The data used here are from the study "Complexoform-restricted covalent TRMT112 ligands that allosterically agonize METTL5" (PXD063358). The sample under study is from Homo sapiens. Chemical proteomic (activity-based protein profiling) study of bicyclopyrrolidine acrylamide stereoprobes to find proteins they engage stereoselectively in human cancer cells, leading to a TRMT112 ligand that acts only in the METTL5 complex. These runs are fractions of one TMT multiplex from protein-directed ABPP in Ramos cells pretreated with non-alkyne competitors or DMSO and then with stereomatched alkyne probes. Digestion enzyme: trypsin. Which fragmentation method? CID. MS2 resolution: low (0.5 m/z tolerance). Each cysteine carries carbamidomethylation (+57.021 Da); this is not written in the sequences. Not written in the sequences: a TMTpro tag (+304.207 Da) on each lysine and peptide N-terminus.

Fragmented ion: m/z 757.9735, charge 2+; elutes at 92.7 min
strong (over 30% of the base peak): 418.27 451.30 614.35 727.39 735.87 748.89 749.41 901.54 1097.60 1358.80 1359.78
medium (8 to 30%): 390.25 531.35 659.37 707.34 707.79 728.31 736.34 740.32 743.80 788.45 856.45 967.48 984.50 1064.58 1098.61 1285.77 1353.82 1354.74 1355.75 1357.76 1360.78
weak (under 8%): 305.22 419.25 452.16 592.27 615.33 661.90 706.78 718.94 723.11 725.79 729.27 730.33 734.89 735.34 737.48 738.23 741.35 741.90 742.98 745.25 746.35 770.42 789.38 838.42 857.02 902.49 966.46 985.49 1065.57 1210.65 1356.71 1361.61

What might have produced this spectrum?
{"LLQELYK": "95%"}

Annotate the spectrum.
[(748.89, "precursor-H2O^2"), (1097.60, "y6"), (727.39, "y3"), (614.35, "y2"), (418.27, "b1"), (451.30, "y1"), (901.54, "b5"), (788.45, "b4"), (531.35, "b2"), (984.50, "y5"), (1064.58, "b6"), (856.45, "y4"), (659.37, "b3"), (390.25, "a1"), (1098.61, "y6 isotope"), (967.48, "y5-NH3"), (728.31, "y3 isotope"), (985.49, "y5 isotope"), (789.38, "b4 isotope"), (902.49, "b5 isotope"), (615.33, "y2 isotope"), (1065.57, "b6 isotope"), (770.42, "b4-H2O"), (838.42, "y4-H2O"), (419.25, "b1 isotope"), (966.46, "y5-H2O"), (452.16, "y1 isotope")]

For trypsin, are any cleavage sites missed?
None present.